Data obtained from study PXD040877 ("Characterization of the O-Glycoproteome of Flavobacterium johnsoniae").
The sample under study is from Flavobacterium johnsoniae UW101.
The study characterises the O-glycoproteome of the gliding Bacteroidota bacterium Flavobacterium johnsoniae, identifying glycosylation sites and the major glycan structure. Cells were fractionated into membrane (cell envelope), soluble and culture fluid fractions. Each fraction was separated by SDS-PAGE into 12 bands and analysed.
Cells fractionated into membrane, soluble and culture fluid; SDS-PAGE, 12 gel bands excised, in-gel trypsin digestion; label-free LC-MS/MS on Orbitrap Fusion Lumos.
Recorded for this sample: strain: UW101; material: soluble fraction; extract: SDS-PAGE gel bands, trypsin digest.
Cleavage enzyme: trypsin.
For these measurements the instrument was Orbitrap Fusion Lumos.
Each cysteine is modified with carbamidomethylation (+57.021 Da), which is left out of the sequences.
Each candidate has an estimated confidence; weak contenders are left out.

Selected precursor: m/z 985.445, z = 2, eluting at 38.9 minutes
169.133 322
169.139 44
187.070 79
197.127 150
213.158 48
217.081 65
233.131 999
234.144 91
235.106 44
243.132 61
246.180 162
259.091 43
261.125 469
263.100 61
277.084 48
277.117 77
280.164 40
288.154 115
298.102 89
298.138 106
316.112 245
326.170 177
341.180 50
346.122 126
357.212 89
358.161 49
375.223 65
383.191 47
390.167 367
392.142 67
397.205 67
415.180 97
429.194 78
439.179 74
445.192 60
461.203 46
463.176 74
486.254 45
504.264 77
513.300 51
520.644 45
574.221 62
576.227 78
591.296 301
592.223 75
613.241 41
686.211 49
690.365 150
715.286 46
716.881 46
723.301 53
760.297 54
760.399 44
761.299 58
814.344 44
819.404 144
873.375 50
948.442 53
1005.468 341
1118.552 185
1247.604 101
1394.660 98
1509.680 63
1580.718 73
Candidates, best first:
* M[Oxidation]IEADFEIGEEVSEEVK, probability 99%
Modified residues: oxidation on M1 | Chemical formula: C84H132N18O34S | Share of listed intensity explained: 76% | Backbone bonds with an ion: 14 of 16 | From protein: Transcription termination/antitermination protein NusA (nusA, A5FJF8) | Position in protein: 85-101 | Taxon: Flavobacterium johnsoniae | Precursor neutral mass: 1968.875 Da | Residues the ladder does not order: M1-I2, V16-K17
Assigned peaks: a2 (233.131), b2 (261.125), b3 (390.167), y9 (1005.468), y5 (591.296), internal EAD (316.112), y10 (1118.552), b3-CH4SO (326.170), y2 (246.180), b2-CH4SO (197.127), y6 (690.365), y7 (819.404), internal SEE (346.122), y11 (1247.604), y12 (1394.660), internal GEEV (415.180), y3-H2O (357.212), internal EAD-H2O (298.102), internal AD (187.070), b5 (576.227), internal IEAD (429.194), internal FE (277.117), y4 (504.264), y14 (1580.718), b4-CH4SO (397.205), internal DFE (392.142), internal SE (217.081), y3 (375.223), y13 (1509.680), internal DF (263.100), internal IE (243.132), internal EEVS (445.192), b6 (723.301), y8 (948.442), internal EEV (358.161), b4 (461.203), y4-H2O (486.254), internal DF-CO (235.106), internal EE (259.091)